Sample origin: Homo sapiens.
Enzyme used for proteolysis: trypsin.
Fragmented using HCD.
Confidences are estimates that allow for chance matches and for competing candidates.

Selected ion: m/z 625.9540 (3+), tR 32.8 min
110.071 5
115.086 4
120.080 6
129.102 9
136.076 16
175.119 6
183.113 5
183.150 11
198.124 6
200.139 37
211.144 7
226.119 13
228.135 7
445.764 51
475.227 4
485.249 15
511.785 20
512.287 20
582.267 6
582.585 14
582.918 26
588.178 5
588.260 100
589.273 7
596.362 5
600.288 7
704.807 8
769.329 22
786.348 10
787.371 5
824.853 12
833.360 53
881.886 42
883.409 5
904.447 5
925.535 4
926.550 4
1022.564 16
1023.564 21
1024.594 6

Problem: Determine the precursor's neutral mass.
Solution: 1874.840 Da, the result of (m/z minus 1.00728) times 3.

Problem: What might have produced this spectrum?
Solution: LPQETRDSYGEDYFR
Assignment confidence: firm

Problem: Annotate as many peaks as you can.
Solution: 175.119 y1, 485.249 y3, 786.348 y6, 704.807 y11++, 769.329 y12++, 833.360 y13++, 881.886 y14++, 588.260 y14+++, 211.144 b2, 582.267 y4-H2O, 824.853 y13-NH3++, 183.150 a2, 120.080 imm(F), 136.076 imm(Y)